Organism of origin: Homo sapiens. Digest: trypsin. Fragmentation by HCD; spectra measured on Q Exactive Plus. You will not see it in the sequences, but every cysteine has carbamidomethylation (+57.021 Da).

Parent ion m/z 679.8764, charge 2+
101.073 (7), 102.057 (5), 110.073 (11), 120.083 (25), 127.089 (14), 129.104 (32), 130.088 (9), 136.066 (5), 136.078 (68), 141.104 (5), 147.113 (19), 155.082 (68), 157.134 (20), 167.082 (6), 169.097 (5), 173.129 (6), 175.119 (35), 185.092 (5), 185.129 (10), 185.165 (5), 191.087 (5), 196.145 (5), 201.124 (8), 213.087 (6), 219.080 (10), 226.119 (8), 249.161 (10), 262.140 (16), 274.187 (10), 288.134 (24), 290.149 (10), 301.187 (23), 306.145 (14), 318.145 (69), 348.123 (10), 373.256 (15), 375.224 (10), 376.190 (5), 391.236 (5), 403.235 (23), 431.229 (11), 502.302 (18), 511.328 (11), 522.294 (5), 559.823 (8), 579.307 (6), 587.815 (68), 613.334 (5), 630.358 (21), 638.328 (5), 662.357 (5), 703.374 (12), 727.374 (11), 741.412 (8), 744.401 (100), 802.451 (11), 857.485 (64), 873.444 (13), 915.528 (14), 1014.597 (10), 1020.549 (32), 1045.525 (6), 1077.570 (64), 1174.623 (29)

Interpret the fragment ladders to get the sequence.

The precursor at m/z 679.8764 with charge 2+ has a neutral mass of 1357.738 Da.

Here is the y series, read from the C-terminus and starting from water plus a proton (19.018):
y1 175.119: +156.101 = R
y2 274.187: +99.068 = V
y3 373.256: +99.069 = V
y4 502.302: +129.046 = E
y5 630.358: +128.056 = Q
y6 744.401: +114.043 = N
y7 857.485: +113.084 = L/I
y8 1020.549: +163.064 = Y
y9 1077.570: +57.021 = G
y10 1174.623: +97.053 = P
From the end of the y ladder to the whole peptide (MH+): 184.12 = perhaps A + L/I (order unknown)

What the steps support is {184.12}PGYLNQEVVR; they leave the rest open. L = Leu or Ile.

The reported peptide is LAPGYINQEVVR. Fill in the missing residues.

LA weighs 184.121, for the gap of 184.12.
Total: 1357.735 Da calculated, 1357.738 Da from the precursor.

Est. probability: 0.99
Marked peaks:
* 744.401 = y6
* 318.145 = int PGY
* 155.082 = int PG
* 136.078 = immonium Y
* 587.815 = y10(2+)
* 1077.570 = y9
* 857.485 = y7
* 175.119 = y1
* 1020.549 = y8
* 1174.623 = y10
* 630.358 = y5
* 157.134 = a2
* 502.302 = y4
* 373.256 = y3
* 431.229 = int PGYI
* 727.374 = y6-17
* 185.129 = b2
* 274.187 = y2
* 226.119 = int APG
* 579.307 = y10-17(2+)
* 613.334 = y5-17
* 169.097 = int AP